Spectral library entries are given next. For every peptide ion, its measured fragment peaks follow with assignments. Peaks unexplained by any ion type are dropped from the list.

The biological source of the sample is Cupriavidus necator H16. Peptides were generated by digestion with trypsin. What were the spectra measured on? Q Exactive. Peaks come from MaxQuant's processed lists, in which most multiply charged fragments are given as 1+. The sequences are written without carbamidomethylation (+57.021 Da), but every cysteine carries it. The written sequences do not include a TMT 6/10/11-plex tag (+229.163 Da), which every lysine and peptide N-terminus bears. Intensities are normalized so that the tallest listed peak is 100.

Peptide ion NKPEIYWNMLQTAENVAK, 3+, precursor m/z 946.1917
#1 136.077;15 imm Y
#2 159.092;11 imm W
#3 230.172;42 tag ion
#4 376.278;30 y1
#5 447.315;32 y2
#6 546.384;9 y3
#7 660.428;14 y4
#8 701.471;9 b2
#9 789.469;16 y5
#10 860.506;16 y6
#11 927.569;27 b4
#12 961.552;20 y7
#13 1012.662;7 a5
#14 1040.647;5 b5
#15 1072.587;6 y8-NH3
#16 1089.609;8 y8
#17 1203.720;50 b6
#18 1361.800;7 a7
#19 1389.797;28 b7
#20 1475.841;11 a8
#21 1503.840;100 b8
#22 1634.880;40 b9
#23 1747.963;16 b10
#24 1876.017;9 b11
P(correct): 99%

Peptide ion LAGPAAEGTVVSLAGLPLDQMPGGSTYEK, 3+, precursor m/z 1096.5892
#1 101.072;4 imm Q
#2 102.056;5 imm E
#3 136.077;4 imm Y
#4 183.150;13 internal LP-CO
#5 201.088;6 internal AE
#6 201.124;5 internal TV
#7 211.145;7 internal LP
#8 230.171;22 tag ion
#9 244.094;5 internal DQ
#10 268.167;5 internal GLP
#11 326.172;9 internal PLD
#12 343.255;6 b1
#13 376.277;19 y1
#14 414.293;6 b2
#15 454.231;13 internal PLDQ
#16 471.314;3 b3
#17 505.320;10 y2
#18 585.270;7 internal PLDQM
#19 611.409;5 a5
#20 639.405;14 b5
#21 668.384;6 y3
#22 710.442;29 b6
#23 769.425;4 y4
#24 839.482;14 b7
#25 856.465;5 y5
#26 896.498;8 b8
#27 969.562;9 a9
#28 970.501;6 y7
#29 979.545;61 b9-H2O
#30 997.553;47 b9
#31 1067.558;100 y8
#32 1078.612;74 b10-H2O
#33 1195.687;19 b11
#34 1198.598;6 y9
#35 1264.707;26 b12-H2O
#36 1282.724;6 b12
#37 1309.615;4 y10-NH3
#38 1326.652;5 y10
#39 1523.861;5 b15
#40 1651.817;19 y13
P(correct): 99%

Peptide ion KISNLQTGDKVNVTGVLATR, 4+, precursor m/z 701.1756
#1 112.088;3 imm R-NH3
#2 158.094;5 y1-NH3
#3 175.120;21 y1
#4 230.172;24 tag ion
#5 259.142;3 y2-NH3
#6 559.437;5 a1
#7 587.431;8 b1
#8 616.380;5 y6
#9 672.521;5 a2
#10 717.428;8 y7
#11 787.549;5 b3
#12 816.499;3 y8
#13 873.598;6 a4
#14 901.592;19 b4
#15 930.542;7 y9
#16 986.682;10 a5
#17 1014.677;12 b5
#18 1114.742;4 a6
#19 1142.736;14 b6
#20 1243.784;4 b7
#21 1386.868;17 y11
#22 1401.349;100 precursor++
#23 1415.830;12 b9
#24 1558.914;5 y13
#25 1659.965;13 y14
#26 1771.006;3 y15-NH3
#27 1773.090;6 b10
#28 1788.024;6 y15
#29 1872.161;5 b11
#30 1901.106;3 y16
#31 1969.181;2 b12-NH3
#32 1986.204;12 b12
#33 2085.269;5 b13
#34 2102.187;4 y18
#35 2225.330;4 b15-H2O
#36 2243.342;11 b15
#37 2342.410;7 b16
P(correct): 99%

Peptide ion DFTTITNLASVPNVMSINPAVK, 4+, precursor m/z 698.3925
#1 104.054;7 imm M
#2 120.082;30 imm F
#3 141.103;9 internal PA-CO
#4 169.098;13 internal PA
#5 169.135;6 internal VP-CO
#6 184.110;6 internal PN-CO
#7 197.130;8 internal VP
#8 200.140;8 internal NL-CO
#9 212.104;54 internal PN
#10 216.100;14 internal TN
#11 228.137;7 internal NL
#12 230.171;41 tag ion
#13 311.173;39 internal VPN
#14 345.199;8 b1
#15 376.278;58 y1
#16 475.347;31 y2
#17 492.271;7 b2
#18 529.249;7 internal PNVMS
#19 546.384;20 y3
#20 593.316;9 b3
#21 643.437;100 y4
#22 676.354;27 b4-H2O
#23 694.364;45 b4
#24 757.479;31 y5
#25 789.437;18 b5-H2O
#26 807.448;32 b5
#27 870.566;5 y6
#28 890.488;44 b6-H2O
#29 908.498;23 b6
#30 957.596;10 y7
#31 1004.522;5 b7-H2O
#32 1022.537;32 b7
#33 1088.634;6 y8
#34 1135.622;23 b8
#35 1275.677;9 b10-H2O
P(correct): 99%

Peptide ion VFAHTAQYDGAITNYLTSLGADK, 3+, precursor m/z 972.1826
#1 101.072;6 imm Q
#2 110.072;13 imm H
#3 120.082;9 imm F
#4 136.076;13 imm Y
#5 216.099;9 internal TN
#6 230.172;50 tag ion
#7 329.241;11 b1
#8 376.278;68 y1
#9 379.163;5 internal TNY
#10 476.309;7 b2
#11 491.305;14 y2
#12 547.347;20 b3
#13 562.341;12 y3
#14 619.363;54 y4
#15 656.411;5 a4
#16 684.406;33 b4
#17 686.850;6 b11-H2O++
#18 732.447;16 y5
#19 767.445;10 b5-H2O
#20 785.455;15 b5
#21 819.481;27 y6
#22 838.479;11 b6-H2O
#23 856.491;23 b6
#24 920.529;37 y7
#25 956.555;12 a7
#26 966.537;7 b7-H2O
#27 984.550;60 b7
#28 1033.611;17 y8
#29 1119.621;14 a8
#30 1129.603;6 b8-H2O
#31 1147.616;17 b8
#32 1196.667;6 y9
#33 1262.640;52 b9
#34 1301.650;8 b10-H2O
#35 1319.662;76 b10
#36 1362.700;14 a11
#37 1373.679;9 b11-NH3
#38 1390.700;100 b11
#39 1411.755;8 y11
#40 1503.786;18 b12
#41 1586.822;25 b13-H2O
#42 1604.830;8 b13
#43 1718.866;10 b14
#44 1881.935;6 b15
P(correct): 99%

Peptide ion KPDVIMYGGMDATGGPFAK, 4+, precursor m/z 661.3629
#1 104.054;19 imm M
#2 120.082;15 imm F
#3 136.077;17 imm Y
#4 155.082;15 internal GP
#5 159.077;7 internal TG
#6 161.075;5 internal GM-CO
#7 173.093;3 internal AT
#8 187.072;3 internal DA
#9 189.070;3 internal GM
#10 212.104;6 internal GGP
#11 216.099;3 internal TGG
#12 217.135;26 internal PF-CO
#13 230.171;29 tag ion
#14 245.130;9 internal PF
#15 247.076;5 internal MD
#16 278.115;4 internal YGG
#17 304.098;3 internal GMD
#18 312.154;3 internal PDV
#19 361.119;6 internal GGMD
#20 376.278;56 y1
#21 447.315;81 y2
#22 559.436;6 a1
#23 587.430;22 b1
#24 594.383;49 y3
#25 691.437;71 y4
#26 748.458;15 y5
#27 799.511;71 b3
#28 805.480;18 y6
#29 898.580;34 b4
#30 906.528;4 y7
#31 983.670;15 a5
#32 1011.664;76 b5
#33 1114.710;11 a6
#34 1142.704;100 b6
#35 1277.774;8 a7
#36 1305.768;33 b7
#37 1362.789;37 b8
#38 1419.810;92 b9
#39 1522.861;5 a10
#40 1550.852;12 b10
#41 1665.878;78 b11
#42 1736.916;13 b12
#43 1819.957;4 b13-H2O
#44 1876.975;3 b14-H2O
#45 1952.003;3 b15
P(correct): 99%